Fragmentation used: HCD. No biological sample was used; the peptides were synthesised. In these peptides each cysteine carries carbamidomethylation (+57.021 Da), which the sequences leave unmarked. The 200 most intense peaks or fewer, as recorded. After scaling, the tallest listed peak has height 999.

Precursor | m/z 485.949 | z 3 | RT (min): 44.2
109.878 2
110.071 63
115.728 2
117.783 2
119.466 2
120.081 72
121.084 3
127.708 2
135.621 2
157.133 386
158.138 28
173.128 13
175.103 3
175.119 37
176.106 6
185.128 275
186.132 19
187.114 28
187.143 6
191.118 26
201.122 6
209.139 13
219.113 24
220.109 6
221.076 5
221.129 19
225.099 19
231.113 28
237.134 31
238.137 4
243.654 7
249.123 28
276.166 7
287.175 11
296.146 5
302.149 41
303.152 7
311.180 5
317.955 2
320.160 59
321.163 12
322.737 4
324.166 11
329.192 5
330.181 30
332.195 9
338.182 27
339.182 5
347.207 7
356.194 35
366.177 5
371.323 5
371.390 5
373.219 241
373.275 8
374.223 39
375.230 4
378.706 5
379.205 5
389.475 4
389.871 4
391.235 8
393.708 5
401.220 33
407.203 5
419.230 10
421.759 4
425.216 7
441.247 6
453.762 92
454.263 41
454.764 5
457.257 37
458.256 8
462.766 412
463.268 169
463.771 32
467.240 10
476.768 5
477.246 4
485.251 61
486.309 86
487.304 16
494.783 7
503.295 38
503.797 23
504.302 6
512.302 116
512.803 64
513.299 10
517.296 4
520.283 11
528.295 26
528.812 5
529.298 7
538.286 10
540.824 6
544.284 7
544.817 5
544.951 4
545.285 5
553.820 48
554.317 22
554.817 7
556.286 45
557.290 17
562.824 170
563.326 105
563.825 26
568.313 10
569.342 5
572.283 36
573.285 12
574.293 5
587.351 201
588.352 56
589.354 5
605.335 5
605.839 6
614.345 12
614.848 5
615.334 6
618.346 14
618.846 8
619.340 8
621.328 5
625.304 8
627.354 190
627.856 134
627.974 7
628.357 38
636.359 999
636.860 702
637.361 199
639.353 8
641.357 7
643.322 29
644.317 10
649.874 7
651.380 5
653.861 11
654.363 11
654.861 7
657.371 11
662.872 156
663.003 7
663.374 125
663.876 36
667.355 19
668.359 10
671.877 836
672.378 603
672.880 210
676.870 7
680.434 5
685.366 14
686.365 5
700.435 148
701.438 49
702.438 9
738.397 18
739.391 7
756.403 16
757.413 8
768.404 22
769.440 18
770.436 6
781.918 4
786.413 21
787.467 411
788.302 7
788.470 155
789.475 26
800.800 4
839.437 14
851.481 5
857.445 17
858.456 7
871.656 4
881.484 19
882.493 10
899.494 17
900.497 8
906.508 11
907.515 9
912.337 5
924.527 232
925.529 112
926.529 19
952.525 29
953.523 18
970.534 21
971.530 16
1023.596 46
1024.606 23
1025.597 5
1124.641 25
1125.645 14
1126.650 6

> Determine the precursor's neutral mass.
The calculation (m/z − 1.00728) × 3 returns 1454.825 Da.

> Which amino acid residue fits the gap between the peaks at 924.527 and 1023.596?
Gap 99.069: valine (V), residue mass 99.068.

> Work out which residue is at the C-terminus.
Arginine, i.e. R.

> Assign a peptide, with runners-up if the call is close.
- IAFTVHSLTLPTR	almost certain

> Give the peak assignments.
175.119 = y1, 276.166 = y2, 373.219 = y3, 187.114 = y3^2+, 243.654 = y4^2+, 587.351 = y5, 700.435 = y6, 787.467 = y7, 924.527 = y8, 462.766 = y8^2+, 1023.596 = y9, 512.302 = y9^2+, 1124.641 = y10, 562.824 = y10^2+, 636.359 = y11^2+, 671.877 = y12^2+, 185.128 = b2, 332.195 = b3, 756.403 = b7, 378.706 = b7^2+, 970.534 = b9, 356.194 = y3-NH3, 569.342 = y5-H2O, 906.508 = y8-H2O, 453.762 = y8-H2O^2+, 503.295 = y9-H2O^2+, 553.820 = y10-H2O^2+, 627.354 = y11-H2O^2+, 662.872 = y12-H2O^2+, 738.397 = b7-H2O, 851.481 = b8-H2O, 952.525 = b9-H2O, 476.768 = b9-H2O^2+, 157.133 = a2, 173.128 = int TV-CO, 191.118 = int AF-CO, 201.122 = int TV, 209.139 = int VH-CO, 219.113 = int AF, 221.129 = int FT-CO, 225.099 = int HS, 231.113 = int FT-H2O, 237.134 = int VH, 249.123 = int FT, 302.149 = int AFT-H2O, 320.160 = int AFT, 324.166 = int VHS, 338.182 = int TVH, 419.230 = int AFTV, 425.216 = int TVHS, 485.251 = int FTVH, 110.071 = imm. H, 120.081 = imm. F, 121.084 = imm. F M+1, 158.138 = a2 M+1, 186.132 = b2 M+1, 238.137 = int VH M+1, 303.152 = int AFT-H2O M+1, 321.163 = int AFT M+1, 339.182 = int TVH M+1, 374.223 = y3 M+1, 375.230 = y3 M+2, 454.263 = y8-H2O^2+ M+1, 454.764 = y8-H2O^2+ M+2, 463.268 = y8^2+ M+1, 463.771 = y8^2+ M+2, 503.797 = y9-H2O^2+ M+1, 504.302 = y9-H2O^2+ M+2, 512.803 = y9^2+ M+1, 554.317 = y10-H2O^2+ M+1, 554.817 = y10-H2O^2+ M+2, 563.326 = y10^2+ M+1, 563.825 = y10^2+ M+2, 588.352 = y5 M+1, 589.354 = y5 M+2, 627.856 = y11-H2O^2+ M+1, 628.357 = y11-H2O^2+ M+2, 636.860 = y11^2+ M+1, 637.361 = y11^2+ M+2, 663.374 = y12-H2O^2+ M+1, 663.876 = y12-H2O^2+ M+2, 672.378 = y12^2+ M+1, 672.880 = y12^2+ M+2, 701.438 = y6 M+1, 702.438 = y6 M+2, 757.413 = b7 M+1, 788.470 = y7 M+1, 789.475 = y7 M+2, 907.515 = y8-H2O M+1, 925.529 = y8 M+1, 926.529 = y8 M+2, 953.523 = b9-H2O M+1, 971.530 = b9 M+1, 1024.606 = y9 M+1, 1125.645 = y10 M+1, 1126.650 = y10 M+2

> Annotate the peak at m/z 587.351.
The signal at m/z 587.351 corresponds to y5, namely the last 5 residues (TLPTR), charge 1+.